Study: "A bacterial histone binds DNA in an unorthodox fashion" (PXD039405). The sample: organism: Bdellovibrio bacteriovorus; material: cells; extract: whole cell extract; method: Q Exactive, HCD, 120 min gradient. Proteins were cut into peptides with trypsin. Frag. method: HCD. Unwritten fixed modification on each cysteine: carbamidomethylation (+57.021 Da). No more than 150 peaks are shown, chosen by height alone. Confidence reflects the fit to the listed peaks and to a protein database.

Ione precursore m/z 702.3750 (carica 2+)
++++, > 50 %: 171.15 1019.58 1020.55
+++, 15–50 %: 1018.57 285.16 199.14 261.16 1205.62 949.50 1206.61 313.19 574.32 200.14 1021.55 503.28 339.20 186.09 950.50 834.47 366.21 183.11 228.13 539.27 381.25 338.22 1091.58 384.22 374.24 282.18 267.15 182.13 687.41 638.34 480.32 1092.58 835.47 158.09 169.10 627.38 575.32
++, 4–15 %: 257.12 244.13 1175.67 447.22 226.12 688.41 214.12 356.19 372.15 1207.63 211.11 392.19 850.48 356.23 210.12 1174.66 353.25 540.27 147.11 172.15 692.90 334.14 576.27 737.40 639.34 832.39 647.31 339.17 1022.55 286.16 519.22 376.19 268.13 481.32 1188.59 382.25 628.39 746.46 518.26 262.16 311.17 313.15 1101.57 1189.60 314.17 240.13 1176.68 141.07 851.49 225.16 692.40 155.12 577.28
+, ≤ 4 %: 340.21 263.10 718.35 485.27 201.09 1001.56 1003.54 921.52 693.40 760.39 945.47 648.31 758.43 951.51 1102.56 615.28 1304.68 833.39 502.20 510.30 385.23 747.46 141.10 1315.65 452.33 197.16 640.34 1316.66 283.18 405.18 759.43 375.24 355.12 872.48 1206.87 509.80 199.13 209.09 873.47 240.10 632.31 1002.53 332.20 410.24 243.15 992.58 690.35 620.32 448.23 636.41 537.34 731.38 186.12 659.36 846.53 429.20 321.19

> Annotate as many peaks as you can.
y1 (147.11), y2 (261.16), y3 (374.24), y4 (503.28), y5 (574.32), y6 (687.41), y7 (834.47), y8 (949.50), y9 (1020.55), y10 (1091.58), y11 (1205.62), y12 (1304.68), b2 (199.14), b3 (313.19), b4 (384.22), y2-H2O (243.15), y2-NH3 (244.13), y3-H2O (356.23), y4-H2O (485.27), y9-H2O (1002.53), y11-NH3 (1188.59), b4-H2O (366.21), a2 (171.15), int(NA-CO) (158.09), int(NA) (186.09), int(VN-CO) (186.12), int(LN-CO) (200.14), int(AE) (201.09), int(VN) (214.12), int(LN) (228.13), int(NAA) (257.12), int(DF) (263.10), int(VNA) (285.16), int(FLA) (332.20), int(ADF) (334.14), int(VNAA) (356.19), int(NAAD) (372.15), int(DFL) (376.19), int(AADF) (405.18), int(ADFL) (447.22), a2 M+1 (172.15), y2 M+1 (262.16), int(VNA) M+1 (286.16), y3 M+1 (375.24), b4 M+1 (385.23), int(ADFL) M+1 (448.23), y5 M+1 (575.32), y6 M+1 (688.41), y7 M+1 (835.47), y8 M+1 (950.50), y8 M+2 (951.51), y9 M+1 (1021.55), y9 M+2 (1022.55), y10 M+1 (1092.58), y11-NH3 M+1 (1189.60), y11 M+1 (1206.61)

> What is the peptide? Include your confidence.
VVNAADFLAELNK - highly likely

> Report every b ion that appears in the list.
b2, b3 and b4.

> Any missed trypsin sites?
No.